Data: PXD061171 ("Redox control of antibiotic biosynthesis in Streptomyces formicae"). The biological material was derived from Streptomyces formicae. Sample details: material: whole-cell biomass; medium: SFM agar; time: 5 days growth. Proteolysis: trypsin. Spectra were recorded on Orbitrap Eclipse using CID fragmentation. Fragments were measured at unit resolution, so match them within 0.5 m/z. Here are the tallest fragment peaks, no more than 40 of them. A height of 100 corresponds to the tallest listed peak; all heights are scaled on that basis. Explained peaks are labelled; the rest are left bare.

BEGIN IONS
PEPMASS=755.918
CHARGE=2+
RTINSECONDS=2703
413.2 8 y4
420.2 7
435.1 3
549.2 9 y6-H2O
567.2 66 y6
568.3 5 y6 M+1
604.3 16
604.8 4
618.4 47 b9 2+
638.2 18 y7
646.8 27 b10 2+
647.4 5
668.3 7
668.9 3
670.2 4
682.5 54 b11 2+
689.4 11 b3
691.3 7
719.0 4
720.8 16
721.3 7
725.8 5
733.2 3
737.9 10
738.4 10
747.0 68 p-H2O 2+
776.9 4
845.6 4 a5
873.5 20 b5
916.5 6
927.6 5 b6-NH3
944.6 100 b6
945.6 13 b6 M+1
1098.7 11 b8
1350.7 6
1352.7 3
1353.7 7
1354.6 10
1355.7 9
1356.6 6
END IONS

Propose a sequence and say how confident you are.
(tmtpro)-RVEALAPGHGAE
Chance of being right: 99%

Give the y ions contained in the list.
y4, y6 and y7.